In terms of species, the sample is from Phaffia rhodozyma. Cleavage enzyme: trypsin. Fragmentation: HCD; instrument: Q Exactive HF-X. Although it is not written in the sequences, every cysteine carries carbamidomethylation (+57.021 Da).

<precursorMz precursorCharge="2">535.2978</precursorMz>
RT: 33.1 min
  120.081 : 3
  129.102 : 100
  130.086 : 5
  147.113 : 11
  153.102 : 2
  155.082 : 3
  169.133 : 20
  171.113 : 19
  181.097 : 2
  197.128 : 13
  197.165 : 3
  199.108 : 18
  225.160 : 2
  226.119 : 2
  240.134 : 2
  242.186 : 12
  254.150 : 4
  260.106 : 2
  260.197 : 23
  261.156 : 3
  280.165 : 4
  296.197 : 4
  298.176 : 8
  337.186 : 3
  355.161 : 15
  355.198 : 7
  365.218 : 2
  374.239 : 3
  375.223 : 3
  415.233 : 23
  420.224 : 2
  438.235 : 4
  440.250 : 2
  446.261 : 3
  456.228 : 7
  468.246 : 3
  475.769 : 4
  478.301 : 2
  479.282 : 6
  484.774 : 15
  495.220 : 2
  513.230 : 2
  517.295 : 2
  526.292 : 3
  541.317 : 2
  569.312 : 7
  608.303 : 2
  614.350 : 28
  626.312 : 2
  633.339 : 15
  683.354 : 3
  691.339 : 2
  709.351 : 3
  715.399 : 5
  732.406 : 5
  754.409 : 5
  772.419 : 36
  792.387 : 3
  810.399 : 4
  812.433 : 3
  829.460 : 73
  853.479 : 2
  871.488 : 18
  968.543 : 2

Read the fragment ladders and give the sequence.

The precursor appears at m/z 535.2978 with charge 2+; its neutral mass is 1068.581 Da.

Reading the y ions from the C-terminus, with water plus a proton (19.018) as the start:
y1 147.113: +128.095 = K
y2 260.197: +113.084 = L/I
y3 375.223: +115.026 = D
y4 446.261: +71.038 = A
y5 517.295: +71.034 = A
y6 614.350: +97.055 = P
y7 715.399: +101.049 = T
y8 772.419: +57.020 = G
y9 871.488: +99.069 = V
y10 968.543: +97.055 = P
From the end of the y ladder to the whole peptide (MH+): 101.05 = T

b ions, from the N-terminus, starting at a proton (1.007):
b2 199.108: +198.101 = a gap that could be P + T
b3 298.176: +99.068 = V
b4 355.198: +57.022 = G
b? 810.399: +455.201 = a gap that this step does not resolve
Gap between the last b ion and the whole peptide (MH+, less water): 241.18 = a gap that could be K + L/I

The peptide that matches is TPVGTPAADIK, with a calculated mass of 1068.582 Da. The ladders do not distinguish L from I.

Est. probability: 0.99
Peak annotations:
ion	m/z
y1-H2O	129.102
y8	772.419
y6	614.350
y2	260.197
a2	171.113
y9	871.488
b2	199.108
int(PAAD)	355.161
y10^2+	484.774
y2-H2O	242.186
y1	147.113
b3	298.176
b4	355.198
y1-NH3	130.086
y8-H2O	754.409
y7	715.399
b9	810.399
int(PVG)	254.150
y10-H2O^2+	475.769
b3-H2O	280.165
b5-H2O	438.235
b4-H2O	337.186
y4	446.261
int(PAADI)	468.246
y3	375.223
p-H2O^2+	526.292
b9-H2O	792.387
y9-H2O	853.479
y10	968.543
y5	517.295
int(PAA)	240.134
b2-H2O	181.097